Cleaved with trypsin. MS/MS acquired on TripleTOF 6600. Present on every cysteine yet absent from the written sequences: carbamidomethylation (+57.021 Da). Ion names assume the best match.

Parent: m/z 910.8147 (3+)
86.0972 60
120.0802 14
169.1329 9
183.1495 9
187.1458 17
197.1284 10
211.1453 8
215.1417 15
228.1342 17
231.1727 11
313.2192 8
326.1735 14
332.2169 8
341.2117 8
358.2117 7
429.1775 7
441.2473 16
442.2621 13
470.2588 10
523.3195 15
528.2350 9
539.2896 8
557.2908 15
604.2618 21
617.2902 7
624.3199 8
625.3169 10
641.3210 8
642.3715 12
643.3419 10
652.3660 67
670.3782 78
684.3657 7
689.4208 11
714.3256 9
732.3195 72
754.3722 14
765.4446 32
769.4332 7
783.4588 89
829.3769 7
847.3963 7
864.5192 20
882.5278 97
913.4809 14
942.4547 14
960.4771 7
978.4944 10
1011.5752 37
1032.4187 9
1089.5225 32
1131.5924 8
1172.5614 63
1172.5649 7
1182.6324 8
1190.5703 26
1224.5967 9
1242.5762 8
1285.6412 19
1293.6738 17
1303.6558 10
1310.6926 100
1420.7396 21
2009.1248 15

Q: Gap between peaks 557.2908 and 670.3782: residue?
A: The spacing of 113.0874 matches leucine or isoleucine (L/I), whose residue mass is 113.0841.

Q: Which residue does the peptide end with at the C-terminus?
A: V = valine.

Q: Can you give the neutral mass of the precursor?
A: The m/z less the proton mass (1.00728), all multiplied by 3, is 2729.422 Da.

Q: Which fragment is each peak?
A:
86.0972: immonium L/I
120.0802: immonium F
169.1329: int(PV-28)
183.1495: int(PL-28)
197.1284: int(PV)
211.1453: int(PL)
228.1342: b3
231.1727: y2
332.2169: y3
358.2117: int(PLF)
442.2621: a5
470.2588: b5
557.2908: b6
604.2618: int(PVEYD)
652.3660: b7-18
670.3782: b7
689.4208: y6
732.3195: int(PVEYDQ)
765.4446: b8-18
783.4588: b8
864.5192: b9-18
882.5278: b9
1011.5752: b10
1182.6324: b12
1293.6738: b13-17
1310.6926: b13
1420.7396: y12

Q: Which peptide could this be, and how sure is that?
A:
- AGVIESILVENGQPVEYDQPLFTIV, 99%

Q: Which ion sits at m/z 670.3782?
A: m/z 670.3782 is assigned as b7, that is, the first 7 residues (AGVIESI), charge 1+.

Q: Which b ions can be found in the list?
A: b3, b5, b6, b7, b8, b9, b10, b12 and b13.

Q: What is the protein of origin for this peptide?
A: Biotin carboxyl carrier protein of acetyl-CoA carboxylase (DL347_08075, A0A7Z6N057), residues 130 to 154; it is shared, with other genes numbering 5.

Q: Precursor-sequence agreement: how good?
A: From the calculated m/z, 910.8127, an error of +2.2 ppm follows.